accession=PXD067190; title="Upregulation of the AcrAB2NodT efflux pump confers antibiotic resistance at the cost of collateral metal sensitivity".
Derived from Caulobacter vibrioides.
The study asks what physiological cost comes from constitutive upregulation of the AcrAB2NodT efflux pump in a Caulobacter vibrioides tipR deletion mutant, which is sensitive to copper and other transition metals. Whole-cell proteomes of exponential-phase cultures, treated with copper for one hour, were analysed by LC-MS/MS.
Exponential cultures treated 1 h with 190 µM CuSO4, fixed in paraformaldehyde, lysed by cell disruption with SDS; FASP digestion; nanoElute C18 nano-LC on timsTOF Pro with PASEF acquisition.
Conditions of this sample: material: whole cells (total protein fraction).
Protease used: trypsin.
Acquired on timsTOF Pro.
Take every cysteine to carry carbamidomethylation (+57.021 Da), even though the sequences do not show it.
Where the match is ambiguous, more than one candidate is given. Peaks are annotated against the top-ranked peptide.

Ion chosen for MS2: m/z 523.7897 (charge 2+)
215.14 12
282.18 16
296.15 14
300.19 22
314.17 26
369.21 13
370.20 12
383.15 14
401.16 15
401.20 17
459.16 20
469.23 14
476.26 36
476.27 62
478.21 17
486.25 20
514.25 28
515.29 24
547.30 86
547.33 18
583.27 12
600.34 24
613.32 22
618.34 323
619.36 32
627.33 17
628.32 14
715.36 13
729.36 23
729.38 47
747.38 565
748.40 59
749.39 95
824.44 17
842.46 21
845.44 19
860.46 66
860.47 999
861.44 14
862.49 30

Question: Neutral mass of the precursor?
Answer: Computed: 1045.565 Da. Method: (m/z − 1.00728) × 2.

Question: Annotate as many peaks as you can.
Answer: 476.27 = y4; 547.30 = y5 +A; 618.34 = y6 +A; 747.38 = y7 +E; 860.47 = y8 +L; 300.19 = b3 +SVL; 842.46 = y8-18; 282.18 = b3-18; 314.17 = internal-LEA; 401.16 = internal-EAAE

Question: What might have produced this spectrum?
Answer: SVLEAAELSK
Estimated confidence: almost certain, 99%

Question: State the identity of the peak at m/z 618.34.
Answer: m/z: 618.34 | Ion: y6 | Description: the last 6 residues (AAELSK), charge 1+

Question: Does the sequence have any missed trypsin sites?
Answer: The peptide contains none.

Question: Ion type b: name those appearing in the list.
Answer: b3.

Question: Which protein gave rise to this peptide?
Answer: Large ribosomal subunit protein bL12 (rplL, Q9AAU7), residues 15 to 24.